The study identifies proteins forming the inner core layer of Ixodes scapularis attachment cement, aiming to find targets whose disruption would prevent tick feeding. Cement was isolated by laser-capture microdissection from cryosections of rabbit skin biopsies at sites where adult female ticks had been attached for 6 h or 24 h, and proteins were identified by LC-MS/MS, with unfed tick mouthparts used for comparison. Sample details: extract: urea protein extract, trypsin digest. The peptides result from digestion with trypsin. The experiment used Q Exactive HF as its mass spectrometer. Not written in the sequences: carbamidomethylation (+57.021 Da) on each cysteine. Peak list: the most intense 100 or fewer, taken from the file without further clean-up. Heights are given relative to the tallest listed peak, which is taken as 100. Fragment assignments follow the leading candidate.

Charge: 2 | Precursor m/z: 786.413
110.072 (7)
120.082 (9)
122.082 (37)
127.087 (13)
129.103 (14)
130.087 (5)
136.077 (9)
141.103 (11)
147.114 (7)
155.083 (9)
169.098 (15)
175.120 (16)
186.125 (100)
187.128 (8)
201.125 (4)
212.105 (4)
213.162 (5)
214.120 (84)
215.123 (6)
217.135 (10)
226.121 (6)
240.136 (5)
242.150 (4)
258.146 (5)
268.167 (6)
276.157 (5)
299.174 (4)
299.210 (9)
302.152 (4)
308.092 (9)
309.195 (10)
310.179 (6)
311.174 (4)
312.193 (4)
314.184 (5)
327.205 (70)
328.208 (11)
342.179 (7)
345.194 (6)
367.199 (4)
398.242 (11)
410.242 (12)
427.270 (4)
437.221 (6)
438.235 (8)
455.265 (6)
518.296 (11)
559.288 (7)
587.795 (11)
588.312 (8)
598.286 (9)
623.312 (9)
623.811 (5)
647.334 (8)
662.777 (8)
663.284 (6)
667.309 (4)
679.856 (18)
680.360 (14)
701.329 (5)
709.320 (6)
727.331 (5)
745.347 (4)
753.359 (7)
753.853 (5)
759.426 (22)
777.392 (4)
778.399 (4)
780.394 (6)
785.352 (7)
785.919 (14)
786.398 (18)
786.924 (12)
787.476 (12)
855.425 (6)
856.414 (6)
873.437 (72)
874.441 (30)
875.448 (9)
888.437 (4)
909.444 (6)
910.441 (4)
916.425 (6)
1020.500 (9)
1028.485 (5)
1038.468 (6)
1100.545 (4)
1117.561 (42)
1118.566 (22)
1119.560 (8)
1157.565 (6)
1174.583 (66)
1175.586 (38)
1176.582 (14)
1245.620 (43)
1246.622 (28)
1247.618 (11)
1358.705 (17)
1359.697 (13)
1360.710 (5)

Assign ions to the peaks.
147.114 y_1, 276.157 y_2, 518.296 y_4, 647.334 y_5, 873.437 y_7, 437.221 y_7(2+), 1020.500 y_8, 1117.561 y_9, 559.288 y_9(2+), 1174.583 y_10, 587.795 y_10(2+), 1245.620 y_11, 623.312 y_11(2+), 1358.705 y_12, 679.856 y_12(2+), 214.120 b_2, 327.205 b_3, 398.242 b_4, 455.265 b_5, 129.103 y_1-18, 130.087 y_1-17, 258.146 y_2-18, 855.425 y_7-18, 856.414 y_7-17, 1157.565 y_10-17, 309.195 b_3-18, 310.179 b_3-17, 438.235 b_5-17, 186.125 a_2, 299.210 a_3, 427.270 a_5, 127.087 internal-GP-28, 155.083 internal-GP, 213.162 internal-VL, 226.121 internal-AGP, 242.150 internal-LAG, 302.152 internal-GPF, 598.286 internal-PEENK, 727.331 internal-PEENKE, 120.082 imm F, 187.128 a_2 isotope, 215.123 b_2 isotope, 328.208 b_3 isotope, 623.811 y_11(2+) isotope, 680.360 y_12(2+) isotope, 874.441 y_7 isotope, 875.448 y_7 2nd isotope, 1118.566 y_9 isotope, 1119.560 y_9 2nd isotope, 1175.586 y_10 isotope, 1176.582 y_10 2nd isotope, 1246.622 y_11 isotope, 1247.618 y_11 2nd isotope, 1359.697 y_12 isotope, 1360.710 y_12 2nd isotope

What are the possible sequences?
NVLAGPFPEENKEK (confidence 99%)

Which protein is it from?
Putative myosin alkali light chain protein (A0A4D5RFL1, Ixodes scapularis), residues 147 to 160; the same sequence is also encoded elsewhere (other genes: 1).

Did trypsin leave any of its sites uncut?
Number missed: 1, directly after K12.